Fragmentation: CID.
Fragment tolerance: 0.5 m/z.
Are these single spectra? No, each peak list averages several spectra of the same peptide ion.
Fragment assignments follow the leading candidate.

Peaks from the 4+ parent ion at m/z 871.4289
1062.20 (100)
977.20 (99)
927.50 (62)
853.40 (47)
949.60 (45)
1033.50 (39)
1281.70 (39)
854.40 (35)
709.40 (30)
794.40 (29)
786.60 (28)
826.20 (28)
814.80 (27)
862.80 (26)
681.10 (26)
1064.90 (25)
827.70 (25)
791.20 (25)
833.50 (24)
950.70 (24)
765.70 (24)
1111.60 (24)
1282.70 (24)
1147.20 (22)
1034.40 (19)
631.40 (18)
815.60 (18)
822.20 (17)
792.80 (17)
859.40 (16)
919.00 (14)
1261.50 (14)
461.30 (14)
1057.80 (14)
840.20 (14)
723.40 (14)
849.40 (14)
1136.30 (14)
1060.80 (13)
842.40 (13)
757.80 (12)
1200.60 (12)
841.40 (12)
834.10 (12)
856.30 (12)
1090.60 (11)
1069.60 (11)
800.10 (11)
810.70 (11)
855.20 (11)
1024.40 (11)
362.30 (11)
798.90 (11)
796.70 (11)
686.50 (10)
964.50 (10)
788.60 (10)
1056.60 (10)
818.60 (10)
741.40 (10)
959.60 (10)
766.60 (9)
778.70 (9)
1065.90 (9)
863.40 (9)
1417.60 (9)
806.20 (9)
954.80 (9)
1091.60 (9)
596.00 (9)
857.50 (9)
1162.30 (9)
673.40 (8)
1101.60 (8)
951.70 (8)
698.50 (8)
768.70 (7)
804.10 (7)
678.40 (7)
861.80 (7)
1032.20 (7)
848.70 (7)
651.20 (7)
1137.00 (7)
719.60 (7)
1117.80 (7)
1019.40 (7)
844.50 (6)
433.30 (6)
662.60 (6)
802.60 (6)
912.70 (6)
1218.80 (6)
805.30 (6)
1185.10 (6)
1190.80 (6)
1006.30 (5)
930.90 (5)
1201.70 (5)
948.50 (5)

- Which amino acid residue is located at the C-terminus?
  K (lysine).

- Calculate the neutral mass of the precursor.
  3481.686 Da, from (m/z − 1.00728) × 4.

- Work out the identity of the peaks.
  y8	1024.40
y16^2	927.50
y17^2	977.20
y18^2	1033.50
y19^2	1062.20
y20^2	1111.60
y21^2	1147.20
b11	1190.80
b14^2	709.40
y8-18	1006.30
b12 or y23^2	1261.50
b14 or y26^2	1417.60

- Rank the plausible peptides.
  EC(cam)VGFGALQEVAVGLVQPASAVLYDYYSPDHK
Confidence in the match: 98%

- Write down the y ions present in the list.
  y8, y16, y17, y18, y19, y20 and y21.